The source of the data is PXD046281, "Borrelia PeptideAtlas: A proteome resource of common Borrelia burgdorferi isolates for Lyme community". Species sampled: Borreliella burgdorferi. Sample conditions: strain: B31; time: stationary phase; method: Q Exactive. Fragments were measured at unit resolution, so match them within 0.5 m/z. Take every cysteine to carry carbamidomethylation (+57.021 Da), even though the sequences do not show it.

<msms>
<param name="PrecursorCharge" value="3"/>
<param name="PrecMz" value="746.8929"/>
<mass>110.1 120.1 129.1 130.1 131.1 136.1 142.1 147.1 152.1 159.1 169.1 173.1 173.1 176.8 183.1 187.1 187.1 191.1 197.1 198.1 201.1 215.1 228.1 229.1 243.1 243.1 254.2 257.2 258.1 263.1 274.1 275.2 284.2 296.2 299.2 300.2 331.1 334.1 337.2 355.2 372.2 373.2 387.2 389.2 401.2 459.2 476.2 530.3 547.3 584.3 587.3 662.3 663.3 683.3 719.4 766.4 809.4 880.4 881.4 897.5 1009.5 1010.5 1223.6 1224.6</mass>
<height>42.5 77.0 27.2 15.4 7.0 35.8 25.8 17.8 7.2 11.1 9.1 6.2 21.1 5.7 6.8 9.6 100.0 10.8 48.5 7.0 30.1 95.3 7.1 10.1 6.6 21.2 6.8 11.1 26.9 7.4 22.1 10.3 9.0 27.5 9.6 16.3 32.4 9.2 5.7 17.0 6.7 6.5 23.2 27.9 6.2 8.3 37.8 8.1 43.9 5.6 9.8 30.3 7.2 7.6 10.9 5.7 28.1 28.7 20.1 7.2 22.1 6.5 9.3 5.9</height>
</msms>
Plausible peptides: none found
Observed mass: 2237.657 Da